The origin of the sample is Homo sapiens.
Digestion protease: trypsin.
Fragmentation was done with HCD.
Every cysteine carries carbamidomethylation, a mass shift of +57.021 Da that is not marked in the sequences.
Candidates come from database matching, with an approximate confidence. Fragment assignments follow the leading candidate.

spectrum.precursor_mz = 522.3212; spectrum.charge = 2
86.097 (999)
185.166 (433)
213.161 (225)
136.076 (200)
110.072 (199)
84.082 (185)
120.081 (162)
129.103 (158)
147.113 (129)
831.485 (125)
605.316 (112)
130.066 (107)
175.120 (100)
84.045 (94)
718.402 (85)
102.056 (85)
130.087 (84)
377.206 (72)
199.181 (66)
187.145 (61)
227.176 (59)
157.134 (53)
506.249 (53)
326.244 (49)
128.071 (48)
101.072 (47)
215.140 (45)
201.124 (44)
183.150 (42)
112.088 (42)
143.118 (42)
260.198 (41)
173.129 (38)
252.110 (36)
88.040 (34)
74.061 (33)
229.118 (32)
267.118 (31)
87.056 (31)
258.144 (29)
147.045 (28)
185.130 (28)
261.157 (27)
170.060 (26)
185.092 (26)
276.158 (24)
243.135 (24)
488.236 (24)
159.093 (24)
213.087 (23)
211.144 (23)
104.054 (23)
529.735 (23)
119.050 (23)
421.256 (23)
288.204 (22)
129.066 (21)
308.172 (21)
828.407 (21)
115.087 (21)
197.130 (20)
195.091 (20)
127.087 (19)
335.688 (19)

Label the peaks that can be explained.
86.10 -> L/I immonium, 185.17 -> a2, 213.16 -> b2, 84.08 -> K-17 immonium, 129.10 -> y1-18, 147.11 -> y1, 831.49 -> y7, 605.32 -> y5, 84.05 -> E-18 immonium, 718.40 -> y6, 102.06 -> E immonium, 130.09 -> y1-17, 377.21 -> y3, 199.18 -> internal IL-28, 227.18 -> internal IL, 506.25 -> y4, 326.24 -> b3, 201.12 -> internal VE-28, 74.06 -> T immonium, 229.12 -> internal VE, 258.14 -> y2-18, 276.16 -> y2, 488.24 -> y4-18

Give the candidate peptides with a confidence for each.
1) LVILVETEK (prob. 99%)

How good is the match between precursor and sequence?
The calculated value is m/z 522.3210, and the resulting error is +0.4 ppm.

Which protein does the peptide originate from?
Phosphatidylinositol 3,4,5-trisphosphate 5-phosphatase 1 (INPP5D, Q92835), residues 357 to 365.